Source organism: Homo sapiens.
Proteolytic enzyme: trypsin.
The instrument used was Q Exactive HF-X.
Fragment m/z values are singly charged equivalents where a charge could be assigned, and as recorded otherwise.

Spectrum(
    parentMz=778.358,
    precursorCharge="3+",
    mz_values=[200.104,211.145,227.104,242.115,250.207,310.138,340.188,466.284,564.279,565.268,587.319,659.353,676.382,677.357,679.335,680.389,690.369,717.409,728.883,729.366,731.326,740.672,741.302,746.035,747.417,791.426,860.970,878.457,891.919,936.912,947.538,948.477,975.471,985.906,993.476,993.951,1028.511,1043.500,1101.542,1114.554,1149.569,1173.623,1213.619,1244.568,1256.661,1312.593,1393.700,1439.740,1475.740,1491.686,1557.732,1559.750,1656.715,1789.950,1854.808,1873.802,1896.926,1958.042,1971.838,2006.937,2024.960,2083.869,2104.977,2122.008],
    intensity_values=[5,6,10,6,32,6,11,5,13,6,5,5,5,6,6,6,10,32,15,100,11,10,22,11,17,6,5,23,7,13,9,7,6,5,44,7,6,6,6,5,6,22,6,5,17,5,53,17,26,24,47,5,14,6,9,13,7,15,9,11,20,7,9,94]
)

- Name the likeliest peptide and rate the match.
  LPELSHPQS(ph)DGVDSTSHTDVK(+4)
Est. probability: 95%

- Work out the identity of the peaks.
  211.145,b2
250.207,y2
340.188,b3
466.284,y4
564.279,int PELSH
659.353,b6-H2O
690.369,y6
740.672,y20^3
791.426,y7
878.457,y8
891.919,y17-H3PO4^2
975.471,y9-H2O
993.476,y9
1149.569,y11
1656.715,y15
2024.960,y19-H3PO4
2083.869,b19
2122.008,y20-H3PO4